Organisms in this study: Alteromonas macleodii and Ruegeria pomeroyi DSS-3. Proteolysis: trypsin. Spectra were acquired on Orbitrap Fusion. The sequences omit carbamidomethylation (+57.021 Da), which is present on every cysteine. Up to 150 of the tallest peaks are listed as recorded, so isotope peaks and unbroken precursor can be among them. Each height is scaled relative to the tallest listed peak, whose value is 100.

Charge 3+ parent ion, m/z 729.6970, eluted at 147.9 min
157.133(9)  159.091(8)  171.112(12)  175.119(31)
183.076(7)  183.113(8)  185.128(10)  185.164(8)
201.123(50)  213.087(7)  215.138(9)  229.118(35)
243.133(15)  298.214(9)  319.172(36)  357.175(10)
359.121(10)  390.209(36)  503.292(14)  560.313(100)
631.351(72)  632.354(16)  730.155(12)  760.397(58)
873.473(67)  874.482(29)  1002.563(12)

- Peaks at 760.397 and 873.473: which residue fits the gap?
  Observed 113.076, residue mass 113.084, matched to leucine or isoleucine (L/I).

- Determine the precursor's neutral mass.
  Applying (m/z − 1.00728) × 3 yields 2186.069 Da.

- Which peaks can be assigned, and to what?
  175.119 [y1 +R], 319.172 [y3 +GS], 390.209 [y4 +A], 503.292 [y5 +I], 560.313 [y6 +G], 631.351 [y7 +A], 760.397 [y8 +E], 873.473 [y9 +L], 229.118 [b2 +DL], 357.175 [b3 +Q], 201.123 [a2], 157.133 [internal IA-CO], 171.112 [internal AV], 185.128 [internal IA], 215.138 [internal LE-CO], 243.133 [internal LE], 359.121 [internal QDD], 632.354 [y7 iso1], 874.482 [y9 iso1]

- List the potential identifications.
  DLQDDLESLDAVLEAGIAGSR
Confidence: 0.99

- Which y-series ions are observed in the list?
  y1, y3, y4, y5, y6, y7, y8 and y9.

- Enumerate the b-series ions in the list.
  b2 and b3.